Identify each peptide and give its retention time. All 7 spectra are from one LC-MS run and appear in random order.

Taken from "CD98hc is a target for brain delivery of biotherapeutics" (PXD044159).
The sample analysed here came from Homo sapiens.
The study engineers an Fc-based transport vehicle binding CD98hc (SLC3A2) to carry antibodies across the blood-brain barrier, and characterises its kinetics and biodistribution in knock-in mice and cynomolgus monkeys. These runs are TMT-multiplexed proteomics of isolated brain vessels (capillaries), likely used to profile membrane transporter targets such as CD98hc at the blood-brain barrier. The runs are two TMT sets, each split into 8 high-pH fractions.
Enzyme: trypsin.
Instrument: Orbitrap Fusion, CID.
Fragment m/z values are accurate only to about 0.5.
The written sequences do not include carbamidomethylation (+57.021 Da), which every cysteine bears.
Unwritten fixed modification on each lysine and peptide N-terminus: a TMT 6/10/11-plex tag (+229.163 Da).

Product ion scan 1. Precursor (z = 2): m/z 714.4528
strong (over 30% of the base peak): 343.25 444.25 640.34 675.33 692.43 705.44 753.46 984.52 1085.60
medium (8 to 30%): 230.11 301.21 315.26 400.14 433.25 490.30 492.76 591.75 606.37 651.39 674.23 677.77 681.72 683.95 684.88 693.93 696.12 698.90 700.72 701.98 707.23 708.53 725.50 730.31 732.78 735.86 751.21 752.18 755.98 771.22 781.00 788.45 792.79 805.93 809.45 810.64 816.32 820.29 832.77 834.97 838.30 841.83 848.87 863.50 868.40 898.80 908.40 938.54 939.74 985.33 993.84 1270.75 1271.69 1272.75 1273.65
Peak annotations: 433.25 [y2], 490.30 [y3], 675.33 [y5], 788.45 [y6], 984.52 [y8], 492.76 [y8²⁺], 1085.60 [y9], 343.25 [b1], 444.25 [b2], 640.34 [b4], 753.46 [b5], 938.54 [b7], 315.26 [a1], 725.50 [a5], 705.44 [precursor-H2O²⁺], 985.33 [y8 13C]
Proposed peptide: ITPVIGQGGK, confident
Eluted at 80.7 min

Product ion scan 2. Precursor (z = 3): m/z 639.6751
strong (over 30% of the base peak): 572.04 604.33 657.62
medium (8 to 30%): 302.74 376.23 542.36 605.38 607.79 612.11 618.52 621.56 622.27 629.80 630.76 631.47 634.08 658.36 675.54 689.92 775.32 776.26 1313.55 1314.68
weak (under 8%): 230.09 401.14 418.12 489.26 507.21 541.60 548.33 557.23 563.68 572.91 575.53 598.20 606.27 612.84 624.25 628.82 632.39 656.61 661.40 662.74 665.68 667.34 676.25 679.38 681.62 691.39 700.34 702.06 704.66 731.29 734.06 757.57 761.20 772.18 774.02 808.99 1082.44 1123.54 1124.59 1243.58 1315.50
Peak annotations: 376.23 [y1], 507.21 [y2], 604.33 [y3], 302.74 [y3²⁺], 675.54 [y4], 572.04 [y8²⁺], 631.47 [b3], 775.32 [b5], 1082.44 [b8], 622.27 [b9²⁺], 1313.55 [b10], 657.62 [b10²⁺], 489.26 [y2-H2O], 658.36 [y4-NH3], 612.84 [b9-H2O²⁺], 634.08 [precursor-H2O³⁺], 605.38 [y3 13C], 776.26 [b5 13C]
Proposed peptide: QWSGSPPICAPMK, confident
Eluted at 101.7 min

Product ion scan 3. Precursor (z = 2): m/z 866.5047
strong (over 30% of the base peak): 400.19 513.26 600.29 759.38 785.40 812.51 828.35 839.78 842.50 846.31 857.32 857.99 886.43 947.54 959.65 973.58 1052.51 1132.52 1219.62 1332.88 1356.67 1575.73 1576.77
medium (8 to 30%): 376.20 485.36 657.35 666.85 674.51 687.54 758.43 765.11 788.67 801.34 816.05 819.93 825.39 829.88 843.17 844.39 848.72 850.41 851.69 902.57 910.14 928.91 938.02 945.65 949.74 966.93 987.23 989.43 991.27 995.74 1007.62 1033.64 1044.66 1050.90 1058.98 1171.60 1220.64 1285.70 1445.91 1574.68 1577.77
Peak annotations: 376.20 [y1], 759.38 [y5], 846.31 [y6], 947.54 [y7], 1132.52 [y9], 1219.62 [y10], 666.85 [y11²⁺], 400.19 [b2], 513.26 [b3], 600.29 [b4], 657.35 [b5], 785.40 [b6], 886.43 [b7], 973.58 [b8], 1171.60 [b10], 1285.70 [b11], 1356.67 [b12], 1052.51 [b9-H2O], 485.36 [a3], 857.32 [precursor-H2O²⁺], 1220.64 [y10 13C]
Proposed peptide: GLLSGQTSPTNAK, confident
Eluted at 66.3 min

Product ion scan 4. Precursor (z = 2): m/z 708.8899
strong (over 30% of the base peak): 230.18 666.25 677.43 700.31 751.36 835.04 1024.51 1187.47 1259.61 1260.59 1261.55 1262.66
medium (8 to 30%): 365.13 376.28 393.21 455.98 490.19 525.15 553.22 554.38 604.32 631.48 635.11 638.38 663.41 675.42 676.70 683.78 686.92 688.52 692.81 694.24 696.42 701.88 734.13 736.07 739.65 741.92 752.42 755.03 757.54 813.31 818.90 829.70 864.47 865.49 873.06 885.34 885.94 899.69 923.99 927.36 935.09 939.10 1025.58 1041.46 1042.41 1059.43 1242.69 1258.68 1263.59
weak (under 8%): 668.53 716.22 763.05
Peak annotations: 376.28 [y1], 490.19 [y2], 604.32 [y3], 751.36 [y4], 864.47 [y5], 1024.51 [y6], 393.21 [b1], 553.22 [b2], 666.25 [b3], 813.31 [b4], 927.36 [b5], 1041.46 [b6], 365.13 [a1], 525.15 [a2], 638.38 [a3], 700.31 [precursor-H2O²⁺], 554.38 [b2 13C], 752.42 [y4 13C], 865.49 [y5 13C], 1025.58 [y6 13C], 1042.41 [b6 13C]
Proposed peptide: YCIFNNK, confident
Eluted at 84.5 min

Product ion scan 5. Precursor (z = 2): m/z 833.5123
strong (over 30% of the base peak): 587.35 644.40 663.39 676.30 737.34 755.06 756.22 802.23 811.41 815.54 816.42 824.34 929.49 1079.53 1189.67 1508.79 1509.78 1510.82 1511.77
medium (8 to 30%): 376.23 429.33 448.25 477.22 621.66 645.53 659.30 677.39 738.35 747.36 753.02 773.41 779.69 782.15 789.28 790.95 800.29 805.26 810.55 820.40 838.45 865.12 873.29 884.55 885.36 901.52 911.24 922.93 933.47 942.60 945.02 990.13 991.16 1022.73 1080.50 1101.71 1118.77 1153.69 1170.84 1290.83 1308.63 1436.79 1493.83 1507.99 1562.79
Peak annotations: 376.23 [y1], 477.22 [y2], 737.34 [y4], 838.45 [y5], 1079.53 [y8], 587.35 [b1], 644.40 [b2], 929.49 [b5], 1189.67 [b7], 1290.83 [b8], 820.40 [y5-H2O], 810.55 [b4-H2O], 811.41 [b4-NH3], 901.52 [a5], 824.34 [precursor-H2O²⁺], 645.53 [b2 13C], 738.35 [y4 13C], 1080.50 [y8 13C]
Proposed peptide: KGPSTPYTK, confident
Eluted at 31.9 min

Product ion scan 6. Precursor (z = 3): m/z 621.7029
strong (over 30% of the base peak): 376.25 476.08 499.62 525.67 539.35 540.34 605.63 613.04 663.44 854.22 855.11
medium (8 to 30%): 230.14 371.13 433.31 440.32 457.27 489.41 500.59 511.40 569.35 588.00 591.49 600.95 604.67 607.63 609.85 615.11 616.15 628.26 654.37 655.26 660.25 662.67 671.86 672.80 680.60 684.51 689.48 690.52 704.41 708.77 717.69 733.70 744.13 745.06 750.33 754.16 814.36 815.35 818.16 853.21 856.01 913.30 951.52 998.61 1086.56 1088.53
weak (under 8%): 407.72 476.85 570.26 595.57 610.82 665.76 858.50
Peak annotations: 376.25 [y1], 539.35 [y2], 814.36 [y4], 407.72 [y4²⁺], 913.30 [y5], 457.27 [y5²⁺], 440.32 [b6²⁺], 476.08 [b7²⁺], 525.67 [b8²⁺], 605.63 [b9²⁺], 654.37 [y3 or y9²⁺]
Proposed peptide: GRLPLLAVCDYK, confident
Eluted at 107.1 min

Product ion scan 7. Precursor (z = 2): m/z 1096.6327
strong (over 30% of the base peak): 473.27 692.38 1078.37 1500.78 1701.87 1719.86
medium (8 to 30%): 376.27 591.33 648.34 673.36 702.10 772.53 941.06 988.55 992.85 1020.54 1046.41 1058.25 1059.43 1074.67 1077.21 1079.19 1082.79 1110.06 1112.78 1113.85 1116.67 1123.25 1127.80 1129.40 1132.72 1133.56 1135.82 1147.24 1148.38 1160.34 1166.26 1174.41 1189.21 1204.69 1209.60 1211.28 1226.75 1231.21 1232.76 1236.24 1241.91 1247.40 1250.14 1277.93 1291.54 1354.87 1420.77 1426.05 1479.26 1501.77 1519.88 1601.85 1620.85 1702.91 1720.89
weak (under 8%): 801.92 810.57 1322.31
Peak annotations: 376.27 [y1], 473.27 [y2], 673.36 [y4], 772.53 [y5], 988.55 [y7], 1059.43 [y8], 1500.78 [y13], 1601.85 [y14], 801.92 [y14²⁺], 591.33 [b3], 692.38 [b4], 1020.54 [b8], 1133.56 [b9], 1204.69 [b10], 1291.54 [b11], 1420.77 [b12], 1519.88 [b13], 1620.85 [b14], 1719.86 [b15], 1701.87 [b15-H2O], 1702.91 [b15-H2O 13C], 1720.89 [b15 13C]
Proposed peptide: ITFTPSSGIASEVTVPK, confident
Eluted at 141.0 min